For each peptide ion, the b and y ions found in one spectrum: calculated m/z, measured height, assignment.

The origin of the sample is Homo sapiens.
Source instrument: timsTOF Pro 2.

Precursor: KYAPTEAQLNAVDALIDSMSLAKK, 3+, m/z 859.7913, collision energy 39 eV
1461.7981 (33) y14 | 1401.7009 (42) b13 | 1291.6926 (63) y12 | 1286.6740 (55) b12 | 1225.1357 (53) y23²⁺ | 1187.6055 (26) b11 | 1176.6656 (60) y11 | 1143.6041 (38) y22²⁺ | 1116.5684 (26) b10 | 1116.5645 (59) b21²⁺ |
1108.0856 (45) y21²⁺ | 1105.6285 (27) y10 | 1060.0225 (55) b20²⁺ | 1009.0353 (61) y19²⁺ | 1002.5255 (24) b9 | 992.5445 (68) y9 | 950.9862 (50) b18²⁺ | 944.5140 (54) y18²⁺ | 889.4414 (45) b8 | 879.4604 (65) y8 |
844.9662 (36) y16²⁺ | 793.4147 (46) b15²⁺ | 788.4242 (60) y15²⁺ | 764.4335 (36) y7 | 761.3828 (23) b7 | 736.8726 (56) b14²⁺ | 701.3541 (85) b13²⁺ | 695.8842 (100) y13²⁺ | 690.3457 (39) b6 | 646.3500 (63) y12²⁺ |
643.8406 (71) b12²⁺ | 594.3064 (57) b11²⁺ | 588.8365 (45) y11²⁺ | 546.3610 (28) y5 | 496.7759 (67) y9²⁺ | 460.2554 (24) b4 | 363.2027 (55) b3 | 346.2449 (70) y3

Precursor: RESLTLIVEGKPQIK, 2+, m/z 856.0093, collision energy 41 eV
1226.7103 (7) b11 | 1098.6154 (76) b10 | 1041.5939 (56) b9 | 912.5513 (37) b8 | 813.4828 (62) b7 | 700.3988 (75) b6 | 670.4246 (50) y6 | 587.3148 (7) b5 | 485.3082 (100) y4

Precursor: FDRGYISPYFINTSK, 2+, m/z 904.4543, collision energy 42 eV
1574.7638 (59) b13 | 1473.7162 (51) b12 | 1359.6732 (35) b11 | 1332.6835 (69) y11 | 1246.5891 (32) b10 | 1169.6201 (51) y10 | 1099.5208 (100) b9 | 1056.5360 (43) y9 | 969.5040 (58) y8 | 839.4046 (62) b7 |
752.3726 (64) b6 | 709.3879 (90) y6 | 639.2885 (41) b5 | 562.3195 (17) y5 | 449.2354 (51) y4 | 419.2037 (57) b3 | 335.1925 (78) y3 | 234.1448 (50) y2

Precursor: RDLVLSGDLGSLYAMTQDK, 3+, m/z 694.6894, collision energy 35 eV
1226.6740 (51) b12 | 1113.5898 (33) b11 | 1113.5245 (29) y10 | 1056.5031 (57) y9 | 1026.5579 (55) b10 | 969.5364 (67) b9 | 969.4710 (31) y8 | 856.4523 (61) b8 | 856.3869 (27) y7 | 741.4254 (66) b7 |
695.3723 (76) b13²⁺ | 693.3236 (61) y6 | 622.2865 (60) y5 | 597.3719 (58) b5 | 491.2460 (46) y4 | 485.2718 (100) b9²⁺ | 485.2391 (66) y8²⁺

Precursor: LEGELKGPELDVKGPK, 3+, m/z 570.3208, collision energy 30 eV
1167.6732 (50) y11 | 1066.5779 (48) b10 | 1039.5782 (58) y10 | 982.5568 (49) y9 | 824.4512 (39) b8 | 798.4356 (48) y15²⁺ | 756.4614 (51) y7 | 733.9143 (100) y14²⁺ | 705.4036 (66) y13²⁺ | 643.3774 (45) y6 |
640.8823 (56) y12²⁺ | 542.2820 (22) b5 | 528.3504 (38) y5 | 520.2928 (96) y10²⁺ | 301.1870 (68) y3 | 243.1339 (49) b2

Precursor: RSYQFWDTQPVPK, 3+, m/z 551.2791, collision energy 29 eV
1309.5961 (18) b10 | 1212.5432 (28) b9 | 1117.5676 (23) y9 | 1084.4846 (32) b8 | 983.4370 (26) b7 | 970.4993 (40) y8 | 868.4100 (30) b6 | 784.4199 (100) y7 | 682.3307 (99) b5 | 669.3930 (74) y6 |
568.3453 (43) y5 | 542.7460 (48) b8²⁺ | 535.2623 (95) b4 | 492.2221 (67) b7²⁺ | 485.7533 (40) y8²⁺ | 440.2867 (66) y4 | 407.2037 (56) b3 | 244.1656 (53) y2